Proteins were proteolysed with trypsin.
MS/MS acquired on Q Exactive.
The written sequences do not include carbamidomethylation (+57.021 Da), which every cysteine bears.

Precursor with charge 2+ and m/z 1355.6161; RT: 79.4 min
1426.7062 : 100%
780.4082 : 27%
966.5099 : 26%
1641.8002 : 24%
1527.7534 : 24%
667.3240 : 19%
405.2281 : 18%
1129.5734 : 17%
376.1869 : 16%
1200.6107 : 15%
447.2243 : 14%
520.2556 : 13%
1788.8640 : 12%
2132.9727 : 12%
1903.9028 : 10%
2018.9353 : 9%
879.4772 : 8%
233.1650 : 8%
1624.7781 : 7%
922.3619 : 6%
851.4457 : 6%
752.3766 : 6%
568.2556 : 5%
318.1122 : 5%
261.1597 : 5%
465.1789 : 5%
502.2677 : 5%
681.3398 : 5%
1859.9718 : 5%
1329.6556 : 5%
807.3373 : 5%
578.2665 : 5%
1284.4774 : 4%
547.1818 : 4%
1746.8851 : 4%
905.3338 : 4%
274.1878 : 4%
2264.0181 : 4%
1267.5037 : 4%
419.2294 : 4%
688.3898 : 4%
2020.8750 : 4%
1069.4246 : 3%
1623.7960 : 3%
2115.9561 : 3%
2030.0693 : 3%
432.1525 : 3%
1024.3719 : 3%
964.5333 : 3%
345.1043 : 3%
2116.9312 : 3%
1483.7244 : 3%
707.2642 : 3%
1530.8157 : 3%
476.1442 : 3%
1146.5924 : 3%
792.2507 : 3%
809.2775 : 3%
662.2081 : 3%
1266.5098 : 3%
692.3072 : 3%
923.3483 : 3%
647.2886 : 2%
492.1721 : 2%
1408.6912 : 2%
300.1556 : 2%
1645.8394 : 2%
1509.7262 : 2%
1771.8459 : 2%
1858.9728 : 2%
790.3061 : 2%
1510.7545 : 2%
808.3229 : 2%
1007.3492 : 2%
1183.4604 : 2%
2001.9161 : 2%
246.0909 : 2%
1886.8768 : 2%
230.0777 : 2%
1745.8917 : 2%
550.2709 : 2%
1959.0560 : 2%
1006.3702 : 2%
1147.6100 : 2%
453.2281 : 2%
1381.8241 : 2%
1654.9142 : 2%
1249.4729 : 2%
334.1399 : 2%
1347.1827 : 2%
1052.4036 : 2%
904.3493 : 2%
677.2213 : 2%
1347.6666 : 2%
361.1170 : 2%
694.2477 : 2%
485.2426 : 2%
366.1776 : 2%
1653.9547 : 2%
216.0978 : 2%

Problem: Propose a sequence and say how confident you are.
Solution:
#1 FIDAMNDDFNTPEAYSVLFDMVR | 0.99

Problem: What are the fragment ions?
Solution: {"274.1878": "y(2)", "405.2281": "y(3)", "520.2556": "y(4)", "667.3240": "y(5)", "780.4082": "y(6)", "879.4772": "y(7)", "966.5099": "y(8)", "1129.5734": "y(9)", "1200.6107": "y(10)", "1329.6556": "y(11)", "1426.7062": "y(12)", "1527.7534": "y(13)", "1641.8002": "y(14)", "1788.8640": "y(15)", "1903.9028": "y(16)", "2018.9353": "y(17)", "2132.9727": "y(18)", "2264.0181": "y(19)", "261.1597": "b(2)", "376.1869": "b(3)", "447.2243": "b(4)", "578.2665": "b(5)", "692.3072": "b(6)", "807.3373": "b(7)", "922.3619": "b(8)", "1069.4246": "b(9)", "1408.6912": "y(12)-H2O", "1623.7960": "y(14)-H2O", "1624.7781": "y(14)-NH3", "1771.8459": "y(15)-NH3", "1886.8768": "y(16)-NH3", "790.3061": "b(7)-NH3", "904.3493": "b(8)-H2O", "905.3338": "b(8)-NH3", "1052.4036": "b(9)-NH3", "1266.5098": "b(11)-H2O", "1267.5037": "b(11)-NH3", "233.1650": "a(2)", "419.2294": "a(4)", "550.2709": "a(5)", "216.0978": "internal NT", "230.0777": "internal ND", "246.0909": "internal MN", "300.1556": "internal IDA", "318.1122": "internal DAM", "345.1043": "internal NDD", "361.1170": "internal MND", "432.1525": "internal DAMN", "476.1442": "internal MNDD", "492.1721": "internal NDDF"}

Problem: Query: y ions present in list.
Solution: y2, y3, y4, y5, y6, y7, y8, y9, y10, y11, y12, y13, y14, y15, y16, y17, y18 and y19.

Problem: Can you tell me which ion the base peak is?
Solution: That's y(12) at m/z 1426.7062, in other words the last 12 residues (PEAYSVLFDMVR), charge 1+.

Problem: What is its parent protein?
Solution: Cysteine--tRNA ligase (cysS, Q7N0S5), residues 342 to 364.